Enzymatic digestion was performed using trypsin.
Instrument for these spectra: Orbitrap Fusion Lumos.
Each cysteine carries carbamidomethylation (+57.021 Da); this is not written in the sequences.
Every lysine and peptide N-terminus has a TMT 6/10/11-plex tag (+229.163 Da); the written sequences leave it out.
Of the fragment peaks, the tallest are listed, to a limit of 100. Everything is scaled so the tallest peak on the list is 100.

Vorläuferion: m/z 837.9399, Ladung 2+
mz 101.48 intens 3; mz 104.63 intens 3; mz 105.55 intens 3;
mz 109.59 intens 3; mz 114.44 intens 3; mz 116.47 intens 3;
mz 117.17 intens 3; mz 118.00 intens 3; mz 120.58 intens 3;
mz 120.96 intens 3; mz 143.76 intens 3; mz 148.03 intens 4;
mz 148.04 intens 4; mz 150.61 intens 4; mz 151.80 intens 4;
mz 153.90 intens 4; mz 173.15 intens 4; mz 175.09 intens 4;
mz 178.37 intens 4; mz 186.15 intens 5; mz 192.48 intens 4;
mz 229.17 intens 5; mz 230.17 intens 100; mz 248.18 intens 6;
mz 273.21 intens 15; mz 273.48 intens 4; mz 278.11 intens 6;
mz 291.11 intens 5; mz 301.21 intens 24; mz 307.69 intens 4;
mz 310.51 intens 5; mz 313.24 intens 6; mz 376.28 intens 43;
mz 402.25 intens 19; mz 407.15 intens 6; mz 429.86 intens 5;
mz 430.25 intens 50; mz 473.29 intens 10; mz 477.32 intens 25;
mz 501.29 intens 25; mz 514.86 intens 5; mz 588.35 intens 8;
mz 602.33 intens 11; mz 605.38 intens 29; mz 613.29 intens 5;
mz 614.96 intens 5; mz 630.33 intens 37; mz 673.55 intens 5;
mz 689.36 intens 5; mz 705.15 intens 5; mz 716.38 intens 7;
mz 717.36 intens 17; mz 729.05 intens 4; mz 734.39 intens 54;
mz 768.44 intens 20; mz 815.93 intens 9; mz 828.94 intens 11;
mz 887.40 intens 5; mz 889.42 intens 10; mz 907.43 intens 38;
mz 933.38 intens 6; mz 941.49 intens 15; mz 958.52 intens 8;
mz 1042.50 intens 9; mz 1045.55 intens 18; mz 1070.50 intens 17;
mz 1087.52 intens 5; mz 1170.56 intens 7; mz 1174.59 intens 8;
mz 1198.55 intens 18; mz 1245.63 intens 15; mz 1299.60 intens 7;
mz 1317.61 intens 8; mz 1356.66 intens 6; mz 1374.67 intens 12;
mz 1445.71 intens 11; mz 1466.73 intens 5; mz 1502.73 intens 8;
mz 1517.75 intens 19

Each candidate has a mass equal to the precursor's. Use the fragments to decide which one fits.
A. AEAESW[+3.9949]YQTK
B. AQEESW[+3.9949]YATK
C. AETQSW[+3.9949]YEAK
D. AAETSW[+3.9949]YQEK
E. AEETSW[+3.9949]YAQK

Candidate A.

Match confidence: 90%
Labelled peaks: 230.17 is whole tag | 273.21 is a1 | 278.11 is SW[+3.9949] internal | 301.21 is b1 | 376.28 is y1 | 402.25 is a2 | 407.15 is ESW[+3.9949] internal | 430.25 is b2 | 473.29 is a3 | 477.32 is y2 | 501.29 is b3 | 588.35 is y3-NH3 | 602.33 is a4 | 605.38 is y3 | 630.33 is b4 | 689.36 is a5 | 717.36 is b5 | 768.44 is y4 | 828.94 is parent-H2O 2+ | 889.42 is b6-H2O | 907.43 is b6 | 941.49 is y5-NH3 | 958.52 is y5 | 1042.50 is a7 | 1045.55 is y6 | 1070.50 is b7 | 1170.56 is a8 | 1174.59 is y7 | 1198.55 is b8 | 1245.63 is y8 | 1299.60 is b9 | 1356.66 is y9-H2O | 1374.67 is y9